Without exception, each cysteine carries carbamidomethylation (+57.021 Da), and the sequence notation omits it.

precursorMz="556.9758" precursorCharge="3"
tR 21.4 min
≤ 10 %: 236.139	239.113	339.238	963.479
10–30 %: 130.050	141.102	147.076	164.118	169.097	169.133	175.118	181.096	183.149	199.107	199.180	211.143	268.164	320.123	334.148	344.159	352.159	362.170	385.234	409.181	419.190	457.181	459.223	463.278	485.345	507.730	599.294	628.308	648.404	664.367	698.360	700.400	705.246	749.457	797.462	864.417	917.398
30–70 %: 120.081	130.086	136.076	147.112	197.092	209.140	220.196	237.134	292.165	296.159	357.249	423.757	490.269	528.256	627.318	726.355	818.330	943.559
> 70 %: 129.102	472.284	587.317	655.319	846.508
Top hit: HVDGFVAPPTYKPIK - 0.99
Chemical formula: C80H121N19O20
Matched intensity: 72%
Backbone bonds with an ion: 11 of 14
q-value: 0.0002
Protein match: Branchpoint-bridging protein (PF3D7_0623600, C6KT72)
Position in protein: 142-156
Identified fragments:
- y(1), 147.112
- y(3), 357.249
- y(4), 485.345
- y(5), 648.404
- y(6), 749.457
- y(7), 846.508
- y(7)^2+, 423.757
- y(8), 943.559
- y(8)^2+, 472.284
- b(2), 237.134
- b(3), 352.159
- b(4), 409.181
- b(6), 655.319
- b(7), 726.355
- y(1)-18, 129.102
- y(1)-17, 130.086
- y(3)-18, 339.238
- y(8)-18^2+, 463.278
- b(3)-18, 334.148
- a(2), 209.140
- a(7), 698.360
- int(AP-28), 141.102
- int(AP), 169.097
- int(PT-18), 181.096
- int(PI-28), 183.149
- int(PT), 199.107
- int(PI), 211.143
- int(VAP), 268.164
- int(YK), 292.165
- int(PPT), 296.159
- int(DGF), 320.123
- int(PTY-18), 344.159
- int(PTY), 362.170
- int(VDGF), 419.190
- int(PPTY), 459.223
- int(PPTYK), 587.317
- int(PTYKPI), 700.400
- imm. F, 120.081
- imm. Y, 136.076

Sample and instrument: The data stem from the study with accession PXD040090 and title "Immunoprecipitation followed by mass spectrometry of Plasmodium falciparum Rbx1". Organism(s): Plasmodium falciparum 3D7. Parasite lysates (NP-40) immunoprecipitated with Myc-Trap beads; eluates stacked on SDS-PAGE, in-gel trypsin digestion; LC-MS/MS on Q Exactive HF with HCD fragmentation. Sample details: genotype: episomal PfRbx1-myc expression; treatment: Myc-Trap immunoprecipitation; extract: anti-Myc immunoprecipitate eluate. Cleaved with trypsin. MS2 spectra: HCD, acquired on Q Exactive HF.